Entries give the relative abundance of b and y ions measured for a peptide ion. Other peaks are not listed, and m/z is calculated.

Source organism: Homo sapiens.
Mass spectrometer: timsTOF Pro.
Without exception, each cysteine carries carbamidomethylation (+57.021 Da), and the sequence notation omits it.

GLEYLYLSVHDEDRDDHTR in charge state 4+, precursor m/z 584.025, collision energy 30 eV
300.155 22 b3; 413.226 34 y3; 457.707 15 y7^2+; 463.219 11 b4; 522.229 16 y8^2+
528.253 16 y4; 576.303 11 b5; 579.742 14 y9^2+; 643.279 11 y5; 648.272 42 y10^2+
697.806 54 y11^2+; 739.366 8 b6; 741.322 100 y12^2+; 797.864 61 y13^2+; 799.381 19 y6
845.907 17 b14^2+; 879.396 29 y14^2+; 935.938 16 y15^2+; 1017.469 10 y16^2+; 1043.450 12 y8

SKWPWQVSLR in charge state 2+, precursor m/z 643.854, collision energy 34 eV
216.134 28 b2; 375.235 36 y3; 402.214 64 b3; 474.303 38 y4; 499.266 10 b4
602.362 17 y5; 788.441 22 y6; 813.404 17 b6; 885.494 100 y7; 1071.573 6 y8

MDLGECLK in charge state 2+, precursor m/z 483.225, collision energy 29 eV
247.075 76 b2; 360.159 35 b3; 417.180 33 b4; 420.228 100 y3; 549.270 27 y4
606.292 91 y5; 719.376 87 y6; 834.403 81 y7

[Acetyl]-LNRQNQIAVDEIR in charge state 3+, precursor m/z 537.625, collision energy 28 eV
334.677 82 b5^2+; 398.707 64 b6^2+; 662.336 100 b11^2+; 668.347 54 b5; 702.378 37 y6
796.406 68 b6; 815.462 70 y7; 909.490 59 b7

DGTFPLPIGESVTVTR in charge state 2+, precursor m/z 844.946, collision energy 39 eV
274.103 100 b3; 421.172 53 b4; 518.225 87 b5; 631.309 54 b6; 841.445 40 b8
848.447 70 y8; 961.531 32 y9; 1058.584 61 y10; 1268.721 35 y12; 1415.789 55 y13

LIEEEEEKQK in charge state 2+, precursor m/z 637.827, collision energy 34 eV
227.175 85 b2; 532.309 52 y4; 661.352 100 y5; 790.394 47 y6; 919.437 68 y7
1048.479 14 y8

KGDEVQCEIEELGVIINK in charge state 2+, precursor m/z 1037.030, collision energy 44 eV
374.240 98 y3; 487.324 78 y4; 529.262 70 b5; 643.414 38 y6; 657.320 71 b6
756.498 23 y7; 817.351 66 b7; 885.540 51 y8; 946.393 45 b8; 1014.583 86 y9
1188.520 100 b10; 1256.710 43 y11; 1317.563 44 b11; 1487.668 44 b13

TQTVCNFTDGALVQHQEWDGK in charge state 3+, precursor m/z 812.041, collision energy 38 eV
230.114 14 b2; 319.161 13 y3; 331.161 38 b3; 430.230 14 b4; 450.204 20 y7^2+
505.241 14 y4; 514.233 22 y8^2+; 563.767 26 y9^2+; 590.260 20 b5; 620.309 18 y10^2+
634.283 40 y5; 655.828 22 y11^2+; 684.339 30 y12^2+; 704.303 8 b6; 741.852 17 y13^2+
762.342 21 y6; 792.376 36 y14^2+; 851.372 10 b7; 865.910 17 y15^2+; 899.401 28 y7
922.932 15 y16^2+; 952.419 18 b8; 965.442 38 b17^2+; 1002.947 100 y17^2+; 1027.459 30 y8
1052.481 13 y18^2+; 1067.446 11 b9; 1103.005 97 y19^2+; 1126.528 37 y9; 1195.505 17 b11
1239.612 16 y10; 1367.670 8 y12

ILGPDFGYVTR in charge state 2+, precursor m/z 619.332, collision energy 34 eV
375.235 100 y3; 538.298 78 y4; 595.320 85 y5; 742.388 53 y6; 863.430 79 b8
954.468 78 y8